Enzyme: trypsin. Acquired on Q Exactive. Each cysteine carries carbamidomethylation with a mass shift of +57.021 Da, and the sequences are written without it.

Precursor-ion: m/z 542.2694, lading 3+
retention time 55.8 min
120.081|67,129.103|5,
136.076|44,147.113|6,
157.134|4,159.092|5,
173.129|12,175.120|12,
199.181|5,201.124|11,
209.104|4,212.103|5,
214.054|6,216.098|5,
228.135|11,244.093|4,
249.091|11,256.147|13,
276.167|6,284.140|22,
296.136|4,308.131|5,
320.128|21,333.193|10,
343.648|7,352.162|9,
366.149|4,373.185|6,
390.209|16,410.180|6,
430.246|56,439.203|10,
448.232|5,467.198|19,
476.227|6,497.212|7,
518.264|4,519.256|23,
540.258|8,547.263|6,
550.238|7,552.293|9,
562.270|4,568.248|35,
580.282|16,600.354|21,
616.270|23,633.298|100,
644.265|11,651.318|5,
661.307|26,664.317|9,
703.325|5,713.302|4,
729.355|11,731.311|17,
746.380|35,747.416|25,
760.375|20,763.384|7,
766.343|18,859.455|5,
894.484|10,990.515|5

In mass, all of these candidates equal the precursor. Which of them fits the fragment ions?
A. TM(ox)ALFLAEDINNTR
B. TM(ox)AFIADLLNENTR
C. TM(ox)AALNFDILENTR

B

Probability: 99%
Explained peaks:
F immonium: 120.08
y1+: 175.12
NT internal: 216.10
LN internal: 228.14
NE internal: 244.09
b2+: 249.09
y2+: 276.17
b3+: 320.13
M(ox)AF internal: 366.15
y3-NH3+: 373.19
y3+: 390.21
a4+: 439.20
b4+: 467.20
y4+: 519.26
b5-H2O+: 562.27
b5+: 580.28
y5-NH3+: 616.27
y5+: 633.30
b6+: 651.32
y6-NH3+: 729.36
y6+: 746.38
b7+: 766.34
y7+: 859.46